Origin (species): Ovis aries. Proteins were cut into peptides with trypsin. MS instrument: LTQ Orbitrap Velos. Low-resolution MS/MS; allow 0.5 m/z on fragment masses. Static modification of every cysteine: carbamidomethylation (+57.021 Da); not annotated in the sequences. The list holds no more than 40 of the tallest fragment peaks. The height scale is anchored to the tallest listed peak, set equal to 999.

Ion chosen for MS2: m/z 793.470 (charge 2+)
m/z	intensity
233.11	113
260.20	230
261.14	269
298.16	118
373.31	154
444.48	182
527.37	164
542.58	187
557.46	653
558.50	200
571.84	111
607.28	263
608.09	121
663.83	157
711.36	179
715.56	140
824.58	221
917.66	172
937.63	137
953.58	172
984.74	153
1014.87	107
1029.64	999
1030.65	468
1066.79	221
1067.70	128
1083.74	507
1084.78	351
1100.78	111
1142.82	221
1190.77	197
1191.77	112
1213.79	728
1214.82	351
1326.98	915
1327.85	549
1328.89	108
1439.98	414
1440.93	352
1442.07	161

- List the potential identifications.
  LFLEPSRADIALLK
Estimated confidence: very high, 99%
Other contenders: none close

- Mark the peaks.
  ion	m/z
a2	233.11
y2	260.20
b2	261.14
y3	373.31
y4	444.48
y10 2+	542.58
y5	557.46
y5 isotope	558.50
y11 2+ or b11 2+	607.28
y12 2+ or b12 2+	663.83
b9	1029.64
b9 isotope	1030.65
y10-NH3	1066.79
y10-NH3 isotope	1067.70
y10	1083.74
y10 isotope	1084.78
b10	1142.82
b11	1213.79
b11 isotope	1214.82
b12	1326.98
b12 isotope	1327.85
b13	1439.98
b13 isotope	1440.93

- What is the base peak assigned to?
  Ion: b9. m/z: 1029.64. Corresponds to the first 9 residues (LFLEPSRAD), charge 1+.

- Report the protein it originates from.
  Plasminogen (PLG, P81286), residues 190 to 203 (not unique: other genes encoding it, 1).